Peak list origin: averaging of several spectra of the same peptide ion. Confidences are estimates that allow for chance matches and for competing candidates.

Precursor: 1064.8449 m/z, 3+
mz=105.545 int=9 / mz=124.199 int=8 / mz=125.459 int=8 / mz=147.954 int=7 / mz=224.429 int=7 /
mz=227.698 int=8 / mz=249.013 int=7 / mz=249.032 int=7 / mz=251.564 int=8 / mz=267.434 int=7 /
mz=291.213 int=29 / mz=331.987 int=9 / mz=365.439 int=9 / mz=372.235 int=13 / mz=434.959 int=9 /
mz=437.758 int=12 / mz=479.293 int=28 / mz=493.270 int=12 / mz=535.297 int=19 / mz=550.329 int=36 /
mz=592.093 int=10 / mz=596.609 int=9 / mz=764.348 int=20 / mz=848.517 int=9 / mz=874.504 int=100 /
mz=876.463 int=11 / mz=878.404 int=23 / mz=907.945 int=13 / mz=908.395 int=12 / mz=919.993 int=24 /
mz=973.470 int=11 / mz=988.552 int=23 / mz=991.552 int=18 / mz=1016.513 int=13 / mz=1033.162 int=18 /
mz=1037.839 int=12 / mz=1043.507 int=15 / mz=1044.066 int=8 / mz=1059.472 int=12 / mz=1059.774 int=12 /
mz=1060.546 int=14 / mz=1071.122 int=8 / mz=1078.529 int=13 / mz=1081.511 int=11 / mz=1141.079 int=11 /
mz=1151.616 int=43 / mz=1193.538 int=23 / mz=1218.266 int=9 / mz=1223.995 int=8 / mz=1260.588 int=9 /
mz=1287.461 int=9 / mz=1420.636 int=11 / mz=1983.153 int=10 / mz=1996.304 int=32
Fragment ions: 291.213 (y1); 479.293 (y3); 550.329 (y4); 874.504 (y7); 437.758 (y7++); 988.552 (y8); 1151.616 (y9); 372.235 (b2); 535.297 (b3)
Peptide call: (+144.10)-NIYNNNT(+79.97)VDLNNSNNIYNPNIATSK(+144.10)
Posterior probability: 65%
Other contenders: (+144.10)-NIYNNNTVDLNNS(+79.97)NNIYNPNIATSK(+144.10) (20%)
The site of the modification is ambiguous.

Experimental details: The sample derives from Plasmodium falciparum. Acquired with HCD fragmentation.